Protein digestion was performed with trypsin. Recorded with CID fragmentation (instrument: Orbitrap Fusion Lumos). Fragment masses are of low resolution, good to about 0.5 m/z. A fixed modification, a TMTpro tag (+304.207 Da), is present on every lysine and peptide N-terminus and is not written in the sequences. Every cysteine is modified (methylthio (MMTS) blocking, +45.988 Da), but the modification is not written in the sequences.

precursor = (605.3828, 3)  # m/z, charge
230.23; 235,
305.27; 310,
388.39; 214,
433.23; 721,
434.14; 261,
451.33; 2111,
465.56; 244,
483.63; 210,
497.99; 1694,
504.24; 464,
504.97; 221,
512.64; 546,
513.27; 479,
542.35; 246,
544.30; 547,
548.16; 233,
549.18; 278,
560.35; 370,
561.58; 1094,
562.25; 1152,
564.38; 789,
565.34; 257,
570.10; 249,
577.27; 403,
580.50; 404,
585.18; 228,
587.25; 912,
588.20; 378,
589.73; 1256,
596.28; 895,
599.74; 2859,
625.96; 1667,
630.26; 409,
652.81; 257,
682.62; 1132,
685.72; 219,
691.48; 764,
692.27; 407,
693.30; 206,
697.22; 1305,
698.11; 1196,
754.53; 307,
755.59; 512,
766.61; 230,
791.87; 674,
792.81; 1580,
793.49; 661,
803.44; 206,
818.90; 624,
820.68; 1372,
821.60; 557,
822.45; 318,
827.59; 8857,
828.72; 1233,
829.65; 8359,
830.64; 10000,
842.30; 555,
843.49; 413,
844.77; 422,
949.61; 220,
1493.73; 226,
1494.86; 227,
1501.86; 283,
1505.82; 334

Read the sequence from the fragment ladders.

The precursor at m/z 605.3828 with charge 3+ has a neutral mass of 1813.127 Da.

We read the y series from the C-terminus, starting from water plus a proton (19.018):
y1 451.33: +432.31 = K(+304.21)
y2 564.38: +113.05 = L/I
y4 820.68: +256.30 = a mass that would fit Q + Q
y5 949.61: +128.93 = E
Last y -> MH+ (whole peptide): 864.52 = a gap (could be K(+304.21) + Q, after taking off the terminal +304.21, in either order)

So far the sequence reads [864.52]E[256.30]LK, with masses in place of the unread parts. Leu and Ile weigh the same, so both are written L.

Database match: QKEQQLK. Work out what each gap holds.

864.52: [+304.2071]-QK[+304.2071], 864.568 by calculation
256.30: QQ, 256.117 by calculation
Total: 1813.124 Da calculated, 1813.127 Da from the precursor.

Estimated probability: 98%
Explained peaks: 599.74 (precursor-H2O^3), 451.33 (y1), 497.99 (b3^2), 625.96 (b5^2), 820.68 (y4), 562.25 (b4^2), 682.62 (b6^2 or y6-H2O^2), 564.38 (y2), 691.48 (y6^2), 821.60 (y4 M+1), 565.34 (y2 M+1), 949.61 (y5)